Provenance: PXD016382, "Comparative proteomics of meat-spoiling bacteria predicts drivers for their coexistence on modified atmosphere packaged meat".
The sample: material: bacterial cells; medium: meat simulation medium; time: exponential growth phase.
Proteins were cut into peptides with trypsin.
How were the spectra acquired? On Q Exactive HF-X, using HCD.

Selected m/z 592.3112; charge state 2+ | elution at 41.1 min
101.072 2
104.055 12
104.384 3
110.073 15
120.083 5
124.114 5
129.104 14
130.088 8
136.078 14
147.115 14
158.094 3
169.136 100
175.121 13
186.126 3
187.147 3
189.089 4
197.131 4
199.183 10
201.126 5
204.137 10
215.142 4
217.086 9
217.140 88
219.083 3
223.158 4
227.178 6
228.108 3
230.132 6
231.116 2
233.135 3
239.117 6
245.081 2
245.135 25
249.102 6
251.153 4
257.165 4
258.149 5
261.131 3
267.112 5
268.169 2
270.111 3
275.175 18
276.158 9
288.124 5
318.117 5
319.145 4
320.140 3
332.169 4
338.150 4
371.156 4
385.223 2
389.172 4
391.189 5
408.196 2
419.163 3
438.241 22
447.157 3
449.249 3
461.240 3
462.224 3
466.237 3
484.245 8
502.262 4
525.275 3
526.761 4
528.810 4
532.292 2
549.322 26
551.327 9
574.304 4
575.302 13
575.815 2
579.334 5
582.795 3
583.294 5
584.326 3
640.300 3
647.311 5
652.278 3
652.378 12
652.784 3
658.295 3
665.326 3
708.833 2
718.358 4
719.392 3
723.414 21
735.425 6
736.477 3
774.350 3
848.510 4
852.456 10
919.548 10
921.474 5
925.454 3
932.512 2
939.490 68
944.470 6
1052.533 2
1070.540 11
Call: LMSEATLYAGK [99%]
Formula: C52H86N12O17S
Monoisotopic mass: 1182.5955 Da
Mass error: +10.5 ppm
Backbone bonds with an ion: 10 of 10
Protein's organism: Leuconostoc gasicomitatum
Residues whose order the peaks leave open: none
Ions assigned: 147.115 y1, 204.137 y2, 275.175 y3, 438.241 y4, 551.327 y5, 652.378 y6, 723.414 y7, 852.456 y8, 939.490 y9, 1070.540 y10, 245.135 b2, 332.169 b3, 129.104 y1-18, 130.088 y1-17, 186.126 y2-18, 257.165 y3-18, 258.149 y3-17, 921.474 y9-18, 461.240 y9-18^2, 526.761 y10-18^2, 217.140 a2, 187.147 int(TL-28), 189.089 int(SE-28), 197.131 int(TL-18), 215.142 int(TL), 217.086 int(SE), 219.083 int(MS), 270.111 int(SEA-18), 288.124 int(SEA), 389.172 int(SEAT), 419.163 int(MSEA), 449.249 int(ATLY), 104.055 M immonium, 136.078 Y immonium